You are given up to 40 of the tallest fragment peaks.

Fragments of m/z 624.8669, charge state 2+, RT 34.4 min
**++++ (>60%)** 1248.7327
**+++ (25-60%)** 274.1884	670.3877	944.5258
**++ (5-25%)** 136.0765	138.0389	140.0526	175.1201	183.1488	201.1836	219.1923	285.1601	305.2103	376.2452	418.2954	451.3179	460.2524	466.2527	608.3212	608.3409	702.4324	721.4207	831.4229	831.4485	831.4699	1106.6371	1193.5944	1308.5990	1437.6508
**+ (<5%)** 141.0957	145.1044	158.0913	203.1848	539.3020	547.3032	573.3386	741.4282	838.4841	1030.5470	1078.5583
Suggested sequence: [iTRAQ8plex]-LGNLMAGLR - 90%
Formula: C47[13C]7H97N16[15N]O14S; Monoisotopic mass: 1247.7327 Da; Precursor error: -10.7 ppm; Matched intensity: 44%; Bonds covered: 3 of 8; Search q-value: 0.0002; Source protein: Cyclic phosphodiesterase (Ahy_B03g061660, A0A444ZRF3); Species: Arachis hypogaea; Measured neutral mass: 1247.719 Da
Fragment annotation: y1 +R (175.1201), y5 (547.3032), y8 +GNL (831.4485), b1 +[iTRAQ8plex]-L (418.2954), b4 +GNL (702.4324), y1-NH3 (158.0913), b7-NH3 (944.5258), parent (1248.7327), intact tag (305.2103)

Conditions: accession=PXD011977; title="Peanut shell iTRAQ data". Organism: Arachis hypogaea. The digest was prepared with trypsin. Recorded on TripleTOF 5600.